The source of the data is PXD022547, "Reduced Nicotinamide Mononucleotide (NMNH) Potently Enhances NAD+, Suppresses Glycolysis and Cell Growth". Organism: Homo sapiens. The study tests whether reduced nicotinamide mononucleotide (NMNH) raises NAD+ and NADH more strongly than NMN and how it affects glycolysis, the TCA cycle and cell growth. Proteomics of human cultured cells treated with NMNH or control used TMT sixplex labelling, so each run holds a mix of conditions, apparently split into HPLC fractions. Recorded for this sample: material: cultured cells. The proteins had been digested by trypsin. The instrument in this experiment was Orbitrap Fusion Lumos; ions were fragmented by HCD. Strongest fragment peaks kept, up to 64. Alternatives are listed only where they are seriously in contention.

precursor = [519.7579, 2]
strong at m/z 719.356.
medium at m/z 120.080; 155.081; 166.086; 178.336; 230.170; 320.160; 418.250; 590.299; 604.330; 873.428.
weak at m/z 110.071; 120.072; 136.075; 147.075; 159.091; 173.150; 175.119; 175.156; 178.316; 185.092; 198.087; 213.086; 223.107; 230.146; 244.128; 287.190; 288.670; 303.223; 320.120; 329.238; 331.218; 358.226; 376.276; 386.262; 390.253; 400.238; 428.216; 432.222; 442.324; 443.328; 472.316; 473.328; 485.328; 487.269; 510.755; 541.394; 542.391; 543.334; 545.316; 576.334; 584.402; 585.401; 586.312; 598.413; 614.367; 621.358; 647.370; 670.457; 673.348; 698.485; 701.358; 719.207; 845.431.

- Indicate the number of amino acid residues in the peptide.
  7 residues long.

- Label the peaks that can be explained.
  {"immonium F": 120.080, "int PG": 155.081, "immonium W": 159.091, "y1+": 166.086, "int DP-CO": 185.092, "int DP": 213.086, "y2+": 223.107, "tag ion": 230.170, "a1+": 303.223, "y3+": 320.160, "b1+": 331.218, "a2+": 390.253, "b2-H2O+": 400.238, "b2+": 418.250, "precursor-H2O++": 510.755, "a3+": 576.334, "b3-H2O+": 586.312, "b3+": 604.330, "b4+": 719.356, "a6+": 845.431, "b6+": 873.428}

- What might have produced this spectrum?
  [+229.1629]-TSWDPGF, probability 99%

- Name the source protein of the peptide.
  Translation initiation factor IF-2, mitochondrial (MTIF2, P46199), residues 721 to 727.

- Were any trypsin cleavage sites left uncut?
  Missed cleavages: none.